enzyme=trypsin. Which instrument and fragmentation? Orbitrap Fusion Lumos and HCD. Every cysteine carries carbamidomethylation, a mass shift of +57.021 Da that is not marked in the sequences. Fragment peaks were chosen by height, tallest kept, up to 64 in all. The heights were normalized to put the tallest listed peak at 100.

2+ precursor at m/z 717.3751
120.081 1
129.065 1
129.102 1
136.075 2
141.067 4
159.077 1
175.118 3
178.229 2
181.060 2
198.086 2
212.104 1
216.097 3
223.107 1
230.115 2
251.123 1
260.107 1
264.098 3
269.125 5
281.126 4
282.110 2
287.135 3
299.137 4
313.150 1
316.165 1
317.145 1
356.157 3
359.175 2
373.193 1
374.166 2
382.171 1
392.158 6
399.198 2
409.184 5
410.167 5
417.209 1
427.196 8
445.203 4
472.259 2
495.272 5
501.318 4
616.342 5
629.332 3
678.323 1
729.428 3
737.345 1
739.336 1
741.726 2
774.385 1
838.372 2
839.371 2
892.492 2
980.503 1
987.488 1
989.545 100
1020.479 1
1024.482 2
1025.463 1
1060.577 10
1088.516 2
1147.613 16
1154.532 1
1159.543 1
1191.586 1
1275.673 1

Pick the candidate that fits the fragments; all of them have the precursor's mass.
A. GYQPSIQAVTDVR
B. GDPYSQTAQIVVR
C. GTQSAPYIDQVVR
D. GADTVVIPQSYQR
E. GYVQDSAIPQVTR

Final answer: C, GTQSAPYIDQVVR. Matching b and y ions: 2 for A, 1 for B, 14 for C, 2 for D and 1 for E.

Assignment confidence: 99%
Matched peaks: 136.08: imm Y; 141.07: b2-H2O+; 159.08: b2+; 175.12: y1+; 198.09: int(QS-H2O); 212.10: int(TQ-H2O); 216.10: int(QS); 230.12: int(TQ); 269.13: b3-H2O+; 287.14: b3+; 299.14: int(TQS-H2O); 317.15: int(TQS); 356.16: b4-H2O+; 374.17: b4+; 417.21: a5+; 427.20: b5-H2O+; 445.20: b5+; 495.27: y8++; 501.32: y4+; 616.34: y5+; 629.33: y11-H2O++; 729.43: y6+; 892.49: y7+; 989.55: y8+; 1060.58: y9+; 1147.61: y10+; 1275.67: y11+